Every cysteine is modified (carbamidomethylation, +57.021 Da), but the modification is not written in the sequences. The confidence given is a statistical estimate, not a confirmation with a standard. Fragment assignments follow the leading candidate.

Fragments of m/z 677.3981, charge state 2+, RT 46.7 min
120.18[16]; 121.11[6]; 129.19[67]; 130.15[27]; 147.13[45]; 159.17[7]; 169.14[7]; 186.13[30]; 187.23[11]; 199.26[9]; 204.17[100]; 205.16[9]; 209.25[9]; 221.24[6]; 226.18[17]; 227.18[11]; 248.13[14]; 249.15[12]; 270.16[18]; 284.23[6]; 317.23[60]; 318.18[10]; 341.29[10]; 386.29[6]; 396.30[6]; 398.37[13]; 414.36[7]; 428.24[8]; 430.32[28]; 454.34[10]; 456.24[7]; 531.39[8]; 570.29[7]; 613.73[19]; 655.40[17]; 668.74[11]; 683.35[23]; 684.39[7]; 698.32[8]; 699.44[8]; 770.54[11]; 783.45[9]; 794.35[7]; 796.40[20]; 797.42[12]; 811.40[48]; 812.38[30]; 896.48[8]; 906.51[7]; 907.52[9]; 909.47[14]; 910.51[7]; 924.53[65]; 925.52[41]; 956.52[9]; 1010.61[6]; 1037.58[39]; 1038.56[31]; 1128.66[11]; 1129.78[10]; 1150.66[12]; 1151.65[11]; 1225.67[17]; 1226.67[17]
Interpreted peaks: 204.17 is y2 | 129.19 is y1-H2O | 924.53 is b9 | 317.23 is y3 | 811.40 is b8 | 147.13 is y1 | 925.52 is b9 isotope | 1037.58 is b10 | 1038.56 is b10 isotope | 812.38 is b8 isotope | 186.13 is y2-H2O | 430.32 is y4 | 1225.67 is y12 | 1226.67 is y12 isotope | 226.18 is b2 | 1150.66 is b11 | 770.54 is y8 | 668.74 is prec-H2O++ | 1128.66 is y11 | 209.25 is b2-NH3 | 956.52 is y9 | 907.52 is b9-NH3 | 783.45 is a8 | 698.32 is b7 | 896.48 is a9 | 794.35 is b8-NH3 | 906.51 is b9-H2O | 159.17 is imm W
Sequence: KPGDWGGIIILGK, secure, 99%
Modified residues: none; Elemental formula: C64H104N16O16; Error: +0.0 ppm; Share of listed intensity explained: 65%; Cleavages seen: 10 of 12

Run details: Derived from Flavobacterium sp. 316. Cultures in Minimal A medium (glucose) with 1.4 mM or 50 µM KH2PO4, harvested mid-exponential (~18 h); tryptic peptides, nanoLC reversed phase C18 (PepMap), Orbitrap Fusion, HCD with ion trap MS2, label-free quantification (MaxQuant). Sample details: strain: DSM2064 (UW101); treatment: phosphate deplete; dose: 50 µM KH2PO4; medium: Minimal A medium with glucose. The protease used was trypsin. The mass spectrometer was Orbitrap Fusion ETD. Low-resolution MS/MS; allow 0.5 m/z on fragment masses.